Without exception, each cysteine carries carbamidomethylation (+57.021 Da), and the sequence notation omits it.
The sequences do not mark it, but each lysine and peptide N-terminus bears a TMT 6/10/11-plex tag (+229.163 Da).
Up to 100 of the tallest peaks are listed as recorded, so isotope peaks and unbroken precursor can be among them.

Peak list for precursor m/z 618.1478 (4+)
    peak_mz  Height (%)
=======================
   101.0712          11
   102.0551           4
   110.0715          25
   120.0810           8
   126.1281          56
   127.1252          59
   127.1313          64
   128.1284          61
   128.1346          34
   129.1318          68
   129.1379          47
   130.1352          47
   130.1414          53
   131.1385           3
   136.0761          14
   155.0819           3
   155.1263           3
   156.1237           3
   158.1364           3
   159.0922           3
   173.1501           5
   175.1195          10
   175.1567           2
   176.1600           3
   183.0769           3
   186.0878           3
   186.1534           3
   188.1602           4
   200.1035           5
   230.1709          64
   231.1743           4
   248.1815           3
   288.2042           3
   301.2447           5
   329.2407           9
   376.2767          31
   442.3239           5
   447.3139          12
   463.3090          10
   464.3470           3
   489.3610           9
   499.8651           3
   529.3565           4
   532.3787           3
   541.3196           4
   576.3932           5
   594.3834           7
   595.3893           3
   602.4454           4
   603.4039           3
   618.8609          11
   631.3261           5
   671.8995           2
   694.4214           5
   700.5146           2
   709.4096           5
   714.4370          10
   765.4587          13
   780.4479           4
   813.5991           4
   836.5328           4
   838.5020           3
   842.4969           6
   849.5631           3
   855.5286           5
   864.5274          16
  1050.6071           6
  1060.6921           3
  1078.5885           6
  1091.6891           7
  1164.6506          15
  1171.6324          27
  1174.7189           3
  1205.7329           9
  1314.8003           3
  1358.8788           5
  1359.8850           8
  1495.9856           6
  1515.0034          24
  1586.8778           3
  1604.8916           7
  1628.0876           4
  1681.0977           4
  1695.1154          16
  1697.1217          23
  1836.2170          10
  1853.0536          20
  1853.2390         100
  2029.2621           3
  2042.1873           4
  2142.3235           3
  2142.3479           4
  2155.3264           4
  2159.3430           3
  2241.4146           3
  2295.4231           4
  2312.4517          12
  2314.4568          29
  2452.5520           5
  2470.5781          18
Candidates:
#1 VISGQQLPKVNKNK [90%]
Calculated mass: 2468.5614 Da
Intensity explained: 52%
Bonds covered: 8 of 13
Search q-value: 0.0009
Protein: 1-phosphatidylinositol 4,5-bisphosphate phosphodiesterase delta-1 (PLCD1, P51178)
Position in protein: 635-648
Measured neutral mass: 2468.562 Da
Order not shown by the fragments: G4-Q5, P8-K9, V10-N13
Annotation: 376.28 [y1], 1060.69 [y5], 1515.00 [y7], 1628.09 [y8], 329.24 [b1], 442.32 [b2], 529.36 [b3], 714.44 [b5], 842.50 [b6], 301.24 [a1], 101.07 [imm. Q], 230.17 [tag ion], 126.13 [reporter], 127.13 [reporter], 127.13 [reporter], 128.13 [reporter], 128.13 [reporter], 129.13 [reporter], 129.14 [reporter], 130.14 [reporter], 130.14 [reporter], 131.14 [reporter], 231.17 [tag ion+i]

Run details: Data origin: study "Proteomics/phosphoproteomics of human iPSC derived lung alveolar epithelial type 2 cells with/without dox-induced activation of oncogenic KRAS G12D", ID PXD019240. The specimen is from Homo sapiens. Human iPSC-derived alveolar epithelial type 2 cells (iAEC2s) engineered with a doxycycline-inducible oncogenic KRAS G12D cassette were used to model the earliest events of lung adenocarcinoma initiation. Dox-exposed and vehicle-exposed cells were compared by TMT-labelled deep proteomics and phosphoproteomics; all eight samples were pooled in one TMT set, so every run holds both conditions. The sample: strain: iPSC line with NKX2-1 GFP and SFTPC tdTomato reporters; material: iPSC-derived alveolar epithelial type 2 cells; genotype: doxycycline-inducible KRAS G12D in AAVS1; extract: whole proteome; tmt mix: doxycycline vs vehicle. The digest was prepared with trypsin. The instrument was Q Exactive HF-X. Fragment m/z values are singly charged equivalents where a charge could be assigned, and as recorded otherwise.